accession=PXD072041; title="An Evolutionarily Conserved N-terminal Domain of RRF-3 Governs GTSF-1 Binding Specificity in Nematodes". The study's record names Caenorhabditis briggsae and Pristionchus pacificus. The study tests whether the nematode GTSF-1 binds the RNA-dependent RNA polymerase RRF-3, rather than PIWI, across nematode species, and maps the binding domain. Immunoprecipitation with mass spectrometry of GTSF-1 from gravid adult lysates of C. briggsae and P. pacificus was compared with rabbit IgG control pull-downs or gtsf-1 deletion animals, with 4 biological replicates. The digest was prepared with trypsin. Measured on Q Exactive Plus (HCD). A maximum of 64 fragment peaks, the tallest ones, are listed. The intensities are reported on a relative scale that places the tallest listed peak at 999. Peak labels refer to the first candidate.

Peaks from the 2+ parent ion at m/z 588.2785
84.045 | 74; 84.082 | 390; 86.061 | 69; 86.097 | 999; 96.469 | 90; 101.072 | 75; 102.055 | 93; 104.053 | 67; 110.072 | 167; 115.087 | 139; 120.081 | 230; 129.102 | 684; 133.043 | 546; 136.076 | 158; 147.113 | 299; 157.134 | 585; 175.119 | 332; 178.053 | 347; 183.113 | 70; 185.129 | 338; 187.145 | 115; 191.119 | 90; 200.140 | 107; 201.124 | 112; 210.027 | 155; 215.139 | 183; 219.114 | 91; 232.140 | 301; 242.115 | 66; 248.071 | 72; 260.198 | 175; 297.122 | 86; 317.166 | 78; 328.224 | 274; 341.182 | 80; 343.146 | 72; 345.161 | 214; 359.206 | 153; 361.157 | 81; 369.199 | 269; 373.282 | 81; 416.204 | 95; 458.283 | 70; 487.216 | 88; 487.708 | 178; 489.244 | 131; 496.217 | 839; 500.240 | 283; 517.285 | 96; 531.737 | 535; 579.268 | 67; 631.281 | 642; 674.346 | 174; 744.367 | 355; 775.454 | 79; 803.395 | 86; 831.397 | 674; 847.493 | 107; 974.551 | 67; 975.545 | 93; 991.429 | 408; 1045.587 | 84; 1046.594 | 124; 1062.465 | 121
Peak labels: 175.12: y1+, 232.14: y2+, 369.20: y3+, 500.24: y4+, 631.28: y5+, 744.37: y6+, 831.40: y7+, 416.20: y7++, 991.43: y8+, 496.22: y8++, 1062.47: y9+, 531.74: y9++, 185.13: b2+, 345.16: b3+, 487.22: y8-H2O++, 487.71: y8-NH3++, 157.13: a2+, 317.17: a3+, 579.27: precursor-H2O++, 183.11: int SL-H2O, 201.12: int SL, 248.07: int C(cam)S, 343.15: int C(cam)SL-H2O, 361.16: int C(cam)SL, 86.10: imm L/I, 104.05: imm M, 110.07: imm H, 133.04: imm C(cam)
Putative IDs:
1. LAC(cam)SLMMHGR (confidence 99%)
Modified residues: carbamidomethylation on C3 | Elemental formula: C47H82N16O13S3 | Calculated monoisotopic mass: 1174.5409 Da | Mass error: +1.3 ppm | Backbone bonds with an ion: 9 of 9 | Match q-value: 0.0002 | Observed mass: 1174.542 Da | Stretches of unproven order: none